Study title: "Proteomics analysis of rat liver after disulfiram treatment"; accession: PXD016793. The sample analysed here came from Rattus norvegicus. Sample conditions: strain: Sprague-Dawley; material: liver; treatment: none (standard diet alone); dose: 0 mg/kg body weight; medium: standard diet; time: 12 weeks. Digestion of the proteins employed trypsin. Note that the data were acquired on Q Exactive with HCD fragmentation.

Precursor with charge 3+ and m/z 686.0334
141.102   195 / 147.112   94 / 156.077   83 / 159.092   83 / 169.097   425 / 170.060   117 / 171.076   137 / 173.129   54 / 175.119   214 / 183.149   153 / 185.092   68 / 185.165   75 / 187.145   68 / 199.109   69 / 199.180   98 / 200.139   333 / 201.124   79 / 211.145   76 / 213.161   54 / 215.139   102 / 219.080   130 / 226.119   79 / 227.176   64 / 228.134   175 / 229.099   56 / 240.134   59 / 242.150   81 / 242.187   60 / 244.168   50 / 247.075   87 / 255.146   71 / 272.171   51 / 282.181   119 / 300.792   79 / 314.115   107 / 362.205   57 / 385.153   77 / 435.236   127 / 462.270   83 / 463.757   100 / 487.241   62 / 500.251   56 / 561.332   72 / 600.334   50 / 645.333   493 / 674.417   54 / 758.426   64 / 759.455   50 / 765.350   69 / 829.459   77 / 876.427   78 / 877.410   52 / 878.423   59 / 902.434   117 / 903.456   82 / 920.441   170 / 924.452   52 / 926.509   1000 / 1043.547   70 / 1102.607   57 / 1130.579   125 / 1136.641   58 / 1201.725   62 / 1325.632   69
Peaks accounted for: 175.119 y1, 185.092 b2, 255.146 y2-17, 272.171 y2, 282.181 int(IPA), 435.236 int(SPHL), 463.757 y8(2+), 500.251 b10-18(2+), 645.333 y5, 758.426 y6, 829.459 y7, 902.434 b9-18, 920.441 b9, 926.509 y8, 1130.579 b11, 1136.641 y10
Putative peptide: PSPHLSAETPIPALPEFPR
Reliability: high, 90%
Also possible: none found
Modifications: none
Molecular formula: C95H146N24O27
Monoisotopic mass: 2055.0789 Da
Share of listed intensity explained: 39%
Bond coverage: 8 of 18
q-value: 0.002
Protein's organism: Rattus norvegicus
Observed mass: 2055.078 Da
Order not fixed by the main ion series: P1-S2, P3-T9, P10-I11, P15-F17